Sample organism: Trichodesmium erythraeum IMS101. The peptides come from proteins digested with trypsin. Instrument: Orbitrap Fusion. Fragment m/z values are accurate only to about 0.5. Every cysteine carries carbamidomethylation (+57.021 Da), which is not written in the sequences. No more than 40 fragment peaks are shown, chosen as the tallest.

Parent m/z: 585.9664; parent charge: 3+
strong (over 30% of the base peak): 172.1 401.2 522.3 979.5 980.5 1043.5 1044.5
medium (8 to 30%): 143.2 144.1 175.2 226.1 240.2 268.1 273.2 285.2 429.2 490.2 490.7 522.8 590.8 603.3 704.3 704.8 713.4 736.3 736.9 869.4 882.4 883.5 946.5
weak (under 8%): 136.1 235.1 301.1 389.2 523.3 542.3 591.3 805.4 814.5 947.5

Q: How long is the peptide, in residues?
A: Length: 16 residues.

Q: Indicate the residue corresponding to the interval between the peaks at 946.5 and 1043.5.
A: For a gap of 97.0, the match is proline (P), with residue mass 97.1.

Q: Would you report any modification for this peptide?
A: Affirmative: oxidation on M11.

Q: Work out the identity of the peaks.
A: 175.2 is y1 +R | 389.2 is y3 +VD | 603.3 is y5 +TI | 946.5 is y8 +PVM[Oxidation] | 1043.5 is y9 +P | 522.3 is y9(2+) | 590.8 is y10(2+) +H | 736.9 is y13(2+) +GAY | 172.1 is b2 +NG | 285.2 is b3 +I | 143.2 is b3(2+) | 713.4 is b7 | 273.2 is y2-NH3 | 268.1 is b3-NH3 | 144.1 is a2 | 136.1 is imm Y | 947.5 is y8+i | 1044.5 is y9+i

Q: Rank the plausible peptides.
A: NGIGAYHPPVM[Oxidation]TIVDR
Conf.: 99%
Close rivals: none

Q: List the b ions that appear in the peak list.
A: b2, b3 and b7.

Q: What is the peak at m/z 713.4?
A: m/z: 713.4 | Ion: b7 | Description: the first 7 residues (NGIGAYH), charge 1+